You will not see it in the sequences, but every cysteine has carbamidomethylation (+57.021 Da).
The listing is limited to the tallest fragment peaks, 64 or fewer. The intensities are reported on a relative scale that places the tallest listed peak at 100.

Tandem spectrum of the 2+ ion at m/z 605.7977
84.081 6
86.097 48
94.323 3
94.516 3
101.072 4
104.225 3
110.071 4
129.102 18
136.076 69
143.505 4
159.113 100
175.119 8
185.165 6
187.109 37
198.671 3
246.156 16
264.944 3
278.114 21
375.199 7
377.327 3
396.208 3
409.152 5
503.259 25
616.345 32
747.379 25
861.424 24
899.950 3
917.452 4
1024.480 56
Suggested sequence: SVYNMLQEAR
Probability correct: 0.99
Formula: C51H83N15O17S | Calculated mass: 1209.5812 Da | Error: -0.3 ppm | Intensity explained: 88% | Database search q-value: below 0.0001 | Protein's organism: Nitrososphaera viennensis | Residues whose order the peaks leave open: S1-V2
Fragment matches:
159.113	a_2
136.076	imm Y
1024.480	y_8
86.097	imm L/I
187.109	b_2
616.345	y_5
503.259	y_4
747.379	y_6
861.424	y_7
278.114	internal-YN
246.156	y_2
175.119	y_1
375.199	y_3
409.152	internal-YNM
101.072	imm Q

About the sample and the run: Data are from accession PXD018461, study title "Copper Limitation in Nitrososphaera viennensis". The biological material was derived from Nitrososphaera viennensis EN76. The sample: strain: EN76; material: cells; treatment: copper limitation (TETA chelator); time: 13 days; extract: TRIzol protein extract. Digestion enzyme: trypsin. The peptides were measured on Q Exactive Plus. Fragment peaks have been charge-reduced to 1+ wherever their charge could be determined.